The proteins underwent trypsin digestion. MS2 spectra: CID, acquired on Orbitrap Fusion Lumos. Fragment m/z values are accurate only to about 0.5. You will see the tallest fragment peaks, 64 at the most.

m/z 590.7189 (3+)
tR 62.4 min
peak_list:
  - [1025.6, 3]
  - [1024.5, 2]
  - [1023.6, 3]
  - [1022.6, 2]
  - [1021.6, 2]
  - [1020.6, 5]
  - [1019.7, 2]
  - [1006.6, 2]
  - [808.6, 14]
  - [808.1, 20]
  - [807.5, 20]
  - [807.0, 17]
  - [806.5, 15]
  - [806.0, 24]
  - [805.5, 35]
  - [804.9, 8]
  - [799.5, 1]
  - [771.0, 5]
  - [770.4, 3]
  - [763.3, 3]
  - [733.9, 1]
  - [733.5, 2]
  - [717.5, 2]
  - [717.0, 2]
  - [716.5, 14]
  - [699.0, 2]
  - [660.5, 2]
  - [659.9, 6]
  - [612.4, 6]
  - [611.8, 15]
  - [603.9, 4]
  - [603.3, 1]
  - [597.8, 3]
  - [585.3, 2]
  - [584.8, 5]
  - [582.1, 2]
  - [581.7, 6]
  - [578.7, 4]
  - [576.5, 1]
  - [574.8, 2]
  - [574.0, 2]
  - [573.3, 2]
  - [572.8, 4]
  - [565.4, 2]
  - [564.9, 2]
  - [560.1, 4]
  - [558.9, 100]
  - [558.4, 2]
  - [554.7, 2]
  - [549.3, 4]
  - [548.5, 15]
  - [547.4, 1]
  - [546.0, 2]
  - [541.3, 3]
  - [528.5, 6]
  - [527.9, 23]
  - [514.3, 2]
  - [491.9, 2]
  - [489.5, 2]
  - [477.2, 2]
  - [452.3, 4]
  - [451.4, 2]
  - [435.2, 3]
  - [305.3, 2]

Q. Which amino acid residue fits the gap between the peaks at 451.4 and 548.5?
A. Gap of 97.1 observed, consistent with residue mass 97.1 for proline (P).

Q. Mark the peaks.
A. 451.4 y1 | 548.5 y2 | 716.5 y4 | 574.8 y5^2 | 659.9 y7^2 | 452.3 b1 | 527.9 b4^2 | 611.8 b6^2 | 549.3 y2+i

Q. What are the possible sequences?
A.
* (tmtpro)-FIGK(tmtpro)PAPK(tmtpro) - 99%

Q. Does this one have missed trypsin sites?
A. None were missed.

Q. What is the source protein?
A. Iron-responsive element-binding protein 2 (IREB2, P48200), residues 808 to 815.

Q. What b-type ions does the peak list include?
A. b1, b4 and b6.

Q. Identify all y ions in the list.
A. y1, y2, y4, y5 and y7.